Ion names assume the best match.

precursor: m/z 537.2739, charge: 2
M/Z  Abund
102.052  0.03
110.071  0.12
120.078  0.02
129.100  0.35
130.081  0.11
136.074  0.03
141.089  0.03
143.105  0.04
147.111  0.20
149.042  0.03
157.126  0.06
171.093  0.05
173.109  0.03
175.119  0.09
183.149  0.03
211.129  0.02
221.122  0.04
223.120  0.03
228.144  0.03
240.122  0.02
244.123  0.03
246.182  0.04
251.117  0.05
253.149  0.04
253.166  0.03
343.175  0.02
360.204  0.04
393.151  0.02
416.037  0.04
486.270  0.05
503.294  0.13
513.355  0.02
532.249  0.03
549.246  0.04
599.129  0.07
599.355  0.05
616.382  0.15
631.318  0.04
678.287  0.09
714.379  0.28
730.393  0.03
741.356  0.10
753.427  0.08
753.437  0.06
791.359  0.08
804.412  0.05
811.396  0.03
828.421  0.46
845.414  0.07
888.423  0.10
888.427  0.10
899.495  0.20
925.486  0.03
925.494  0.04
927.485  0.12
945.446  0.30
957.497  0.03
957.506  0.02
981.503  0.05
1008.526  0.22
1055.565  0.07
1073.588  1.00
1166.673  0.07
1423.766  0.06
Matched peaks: y1 (175.119) | y4 (549.246) | y5 (678.287) | y7 (888.423) | y8 (945.446)
Peptide: KGPLEENMR
Probability: 90%
Molecular formula: C44H76N14O15S
Calculated monoisotopic mass: 1072.5335 Da
Backbone bonds with an ion: 5 of 8
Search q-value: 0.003
Neutral mass: 1072.533 Da
Order taken from the database: P3-L4, E6-M8

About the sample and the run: Digestion was done with trypsin.